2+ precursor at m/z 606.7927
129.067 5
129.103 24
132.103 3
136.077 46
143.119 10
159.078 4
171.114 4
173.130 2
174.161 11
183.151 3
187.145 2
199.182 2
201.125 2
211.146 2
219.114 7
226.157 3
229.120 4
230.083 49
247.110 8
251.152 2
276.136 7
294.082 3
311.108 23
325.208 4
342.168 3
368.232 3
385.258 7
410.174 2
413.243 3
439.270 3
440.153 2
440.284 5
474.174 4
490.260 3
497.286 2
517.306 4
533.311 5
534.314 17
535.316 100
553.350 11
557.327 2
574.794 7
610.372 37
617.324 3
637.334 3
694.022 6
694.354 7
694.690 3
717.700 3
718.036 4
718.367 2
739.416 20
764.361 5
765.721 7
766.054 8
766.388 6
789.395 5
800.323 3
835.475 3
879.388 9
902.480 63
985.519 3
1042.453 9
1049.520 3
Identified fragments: 132.10 [y1], 136.08 [imm(Y)], 247.11 [b2-CH4SO], 311.11 [b2], 368.23 [y3-NH3], 385.26 [y3], 410.17 [b3-CH4SO], 439.27 [y4-NH3], 440.15 [int(M[+15.9949]YE)], 474.17 [b3], 553.35 [y5], 574.79 [parent-CH4SO²⁺], 610.37 [y6], 739.42 [y7], 902.48 [y8], 985.52 [y9-CH4SO], 1049.52 [y9]
Sequences that fit:
  YM[+15.9949]YEGPAPRI (confidence 0.99)
Chemical formula: C55H81N13O16S
Mass error: +5.2 ppm
Backbone bonds with an ion: 7 of 9
Protein's organism: Homo sapiens
Stretches of unproven order: P6-A7, P8-R9

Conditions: The specimen is from Homo sapiens. The study asks how aberrant SUMOylation shapes the HLA class-I immunopeptidome of lymphoma and other cancer cells. A panel of lymphoma cell lines was profiled by HLA-I ligandomics, and selected lines were treated with the SUMOylation inhibitor subasumstat (TAK-981), IFN-gamma or both. This deposit holds a single HLA class-I ligand run from one untreated panel cell line. Cells lysed in 1% CHAPS; HLA-A/B/C complexes immunopurified with W6/32 antibody, peptides eluted with 1% TFA, C18 desalted; nano-LC-MS/MS data-dependent acquisition on Orbitrap, unspecific Byonic search with netMHCpan binding assignment. Digestion: none; peptides measured without protease treatment. Instrument: Q Exactive; fragmentation: HCD.